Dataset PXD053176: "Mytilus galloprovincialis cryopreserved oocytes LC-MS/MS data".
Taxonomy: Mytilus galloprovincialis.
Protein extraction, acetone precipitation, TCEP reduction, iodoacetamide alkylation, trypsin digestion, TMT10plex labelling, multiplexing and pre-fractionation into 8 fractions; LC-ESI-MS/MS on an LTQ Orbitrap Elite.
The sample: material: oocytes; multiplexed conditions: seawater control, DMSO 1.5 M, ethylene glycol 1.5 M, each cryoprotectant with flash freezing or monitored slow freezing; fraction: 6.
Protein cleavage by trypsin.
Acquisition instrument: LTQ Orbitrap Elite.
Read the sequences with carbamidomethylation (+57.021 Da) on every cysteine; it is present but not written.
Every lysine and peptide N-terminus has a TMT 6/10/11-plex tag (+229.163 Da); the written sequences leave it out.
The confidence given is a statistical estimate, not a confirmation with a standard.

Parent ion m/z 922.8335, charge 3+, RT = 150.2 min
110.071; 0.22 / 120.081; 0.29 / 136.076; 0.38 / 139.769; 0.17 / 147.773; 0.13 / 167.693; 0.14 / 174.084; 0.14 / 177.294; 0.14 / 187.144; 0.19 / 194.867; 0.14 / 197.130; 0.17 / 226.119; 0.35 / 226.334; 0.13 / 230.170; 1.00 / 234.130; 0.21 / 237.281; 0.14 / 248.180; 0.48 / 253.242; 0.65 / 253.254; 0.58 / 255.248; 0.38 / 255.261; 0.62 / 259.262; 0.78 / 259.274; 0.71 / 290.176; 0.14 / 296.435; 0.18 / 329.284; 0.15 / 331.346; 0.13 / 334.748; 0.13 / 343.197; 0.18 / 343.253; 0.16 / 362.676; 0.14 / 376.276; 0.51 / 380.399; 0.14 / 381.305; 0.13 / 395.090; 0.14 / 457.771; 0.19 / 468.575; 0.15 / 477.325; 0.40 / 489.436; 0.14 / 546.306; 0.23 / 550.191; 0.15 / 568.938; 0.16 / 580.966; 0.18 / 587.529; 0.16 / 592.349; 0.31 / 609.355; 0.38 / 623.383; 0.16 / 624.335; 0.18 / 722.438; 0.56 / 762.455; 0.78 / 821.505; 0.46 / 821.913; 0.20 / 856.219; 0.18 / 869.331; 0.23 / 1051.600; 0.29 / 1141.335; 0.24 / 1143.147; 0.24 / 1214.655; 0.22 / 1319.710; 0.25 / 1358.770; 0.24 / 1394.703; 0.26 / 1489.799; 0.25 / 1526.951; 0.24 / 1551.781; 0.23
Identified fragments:
immonium H	110.071
immonium Y	136.076
intact tag	230.170
b1	343.253
y1	376.276
y2	477.325
y3	592.349
b3	609.355
b4	722.438
y5	762.455
b5	821.505
b7	1051.600
b8	1214.655
Assignment: LHELVTEYAYPQMTVGLDTK
How sure: 0.99
Mods: only the fixed ones; Error: +2.6 ppm; Explained intensity: 32%; Cleavages seen: 10 of 19; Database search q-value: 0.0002; Source protein: Large ribosomal subunit protein mL45 (MGAL_10B071474, A0A8B6D5K8); Location: 186-205; Organism: Mytilus galloprovincialis; Neutral mass: 2765.479 Da